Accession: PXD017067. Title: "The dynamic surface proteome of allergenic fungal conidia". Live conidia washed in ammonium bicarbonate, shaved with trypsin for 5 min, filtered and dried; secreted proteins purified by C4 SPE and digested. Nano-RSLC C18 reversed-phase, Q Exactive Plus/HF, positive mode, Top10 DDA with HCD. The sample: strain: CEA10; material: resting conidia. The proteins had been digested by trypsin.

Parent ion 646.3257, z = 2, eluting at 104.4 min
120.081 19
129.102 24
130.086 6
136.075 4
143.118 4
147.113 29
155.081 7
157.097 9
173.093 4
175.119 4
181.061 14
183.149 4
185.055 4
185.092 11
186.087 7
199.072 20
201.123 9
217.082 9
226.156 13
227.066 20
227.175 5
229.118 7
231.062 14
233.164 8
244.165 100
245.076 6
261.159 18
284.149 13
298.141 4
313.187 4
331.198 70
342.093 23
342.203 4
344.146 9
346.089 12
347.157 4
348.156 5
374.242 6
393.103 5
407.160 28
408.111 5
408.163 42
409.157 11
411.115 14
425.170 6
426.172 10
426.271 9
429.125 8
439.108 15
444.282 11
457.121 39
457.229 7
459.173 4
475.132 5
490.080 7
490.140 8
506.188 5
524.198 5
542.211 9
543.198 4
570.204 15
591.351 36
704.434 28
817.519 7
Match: EDDDLLFLSPK
Confidence in the match: 0.99
Modified residues: none | From protein: N-acetylglucosaminylphosphatidylinositol deacetylase (AFUA_8G00630, Q4WB08) | Location: 27-37 | Observed mass: 1290.637 Da | Order not fixed by the main ion series: E1-D2
Peak assignments: y1 (147.11), y2 (244.17), y3 (331.20), y4 (444.28), y5 (591.35), y6 (704.43), y7 (817.52), b2 (245.08), b4 (475.13), y1-H2O (129.10), y1-NH3 (130.09), y2-H2O (226.16), y3-H2O (313.19), y4-H2O (426.27), b2-H2O (227.07), b3-H2O (342.09), b4-H2O (457.12), b5-H2O (570.20), a2 (217.08), int. SP-CO (157.10), int. SP (185.09), int. LS (201.12), int. LL (227.18), int. DL (229.12), int. DD (231.06), int. LF-CO (233.16), int. LF (261.16), int. DLL (342.20), int. DDL (344.15), int. DDD (346.09), int. LLF (374.24), int. DDLL (457.23), int. DDDL (459.17), imm. F (120.08)